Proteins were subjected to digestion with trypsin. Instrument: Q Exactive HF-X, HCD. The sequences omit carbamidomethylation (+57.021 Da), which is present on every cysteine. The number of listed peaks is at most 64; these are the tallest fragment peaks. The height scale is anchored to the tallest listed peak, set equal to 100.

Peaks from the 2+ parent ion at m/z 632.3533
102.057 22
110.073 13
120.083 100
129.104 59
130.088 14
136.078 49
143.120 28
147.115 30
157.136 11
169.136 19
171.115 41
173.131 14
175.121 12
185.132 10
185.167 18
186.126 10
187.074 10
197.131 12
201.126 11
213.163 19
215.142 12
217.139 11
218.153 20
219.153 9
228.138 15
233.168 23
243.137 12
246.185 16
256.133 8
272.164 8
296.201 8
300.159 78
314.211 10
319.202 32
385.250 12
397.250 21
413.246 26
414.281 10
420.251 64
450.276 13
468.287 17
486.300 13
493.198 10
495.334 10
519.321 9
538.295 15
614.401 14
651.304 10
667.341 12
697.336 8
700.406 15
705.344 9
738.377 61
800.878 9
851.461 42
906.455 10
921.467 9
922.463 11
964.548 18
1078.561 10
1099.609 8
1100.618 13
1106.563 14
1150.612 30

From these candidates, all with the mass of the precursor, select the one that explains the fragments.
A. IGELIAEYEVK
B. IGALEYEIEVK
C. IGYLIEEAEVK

Best fit: A

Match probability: 0.99
Annotated peaks:
102.06,immonium E
129.10,y1-H2O
130.09,y1-NH3
136.08,immonium Y
143.12,a2
147.12,y1
171.12,b2
246.19,y2
272.16,a3
300.16,b3
385.25,a4
413.25,b4
493.20,int. AEYE
538.30,y4
667.34,y5
738.38,y6
851.46,y7
964.55,y8
1150.61,y10